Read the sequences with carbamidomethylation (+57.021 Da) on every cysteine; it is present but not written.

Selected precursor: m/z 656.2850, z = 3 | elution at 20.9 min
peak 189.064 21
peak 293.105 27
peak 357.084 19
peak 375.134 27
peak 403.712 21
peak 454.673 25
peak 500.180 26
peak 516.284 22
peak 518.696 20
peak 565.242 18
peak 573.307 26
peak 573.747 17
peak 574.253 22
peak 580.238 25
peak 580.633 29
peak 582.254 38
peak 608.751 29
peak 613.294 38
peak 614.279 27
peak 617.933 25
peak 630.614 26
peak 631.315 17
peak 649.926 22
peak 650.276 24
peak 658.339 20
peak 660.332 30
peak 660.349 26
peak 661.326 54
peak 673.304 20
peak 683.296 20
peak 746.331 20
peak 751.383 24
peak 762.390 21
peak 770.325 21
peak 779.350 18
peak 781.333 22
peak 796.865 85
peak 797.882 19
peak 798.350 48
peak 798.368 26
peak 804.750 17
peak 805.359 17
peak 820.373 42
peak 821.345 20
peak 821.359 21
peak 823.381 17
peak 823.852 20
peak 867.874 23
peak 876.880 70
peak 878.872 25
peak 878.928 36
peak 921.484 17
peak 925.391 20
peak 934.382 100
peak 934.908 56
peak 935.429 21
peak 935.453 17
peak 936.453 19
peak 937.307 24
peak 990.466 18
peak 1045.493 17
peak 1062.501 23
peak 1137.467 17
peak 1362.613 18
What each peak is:
375.134: b3
516.284: y4
565.242: b9-H2O++
573.307: y5
613.294: y10++
650.276: precursor-H2O+++
660.349: y6
673.304: y11-NH3++
746.331: y12++
796.865: y13++
820.373: y7
867.874: y14-H2O++
876.880: y14++
925.391: y15-H2O++
934.382: y15++
1045.493: y9-NH3
1062.501: y9
1362.613: y11
ID: VDCTQ[Deamidated]HYELCSGNQVR
Certainty: 95%
Mods: deamidation on Q5; Monoisotopic mass: 1965.8309 Da; Intensity explained: 36%; Backbone bonds with an ion: 11 of 15; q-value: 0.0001; Source protein: Thioredoxin domain-containing protein 5 (TXNDC5, Q8NBS9); Residues: 245-260; Species: Homo sapiens; Neutral mass: 1965.833 Da; Residues the ladder does not order: E8-L9, N13-R16

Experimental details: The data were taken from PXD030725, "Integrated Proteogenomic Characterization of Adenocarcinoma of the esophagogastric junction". Sampled organism(s): Homo sapiens. Recorded for this sample: material: esophagogastric junction tissue. Proteins were proteolysed with trypsin. The instrument used was autoflex.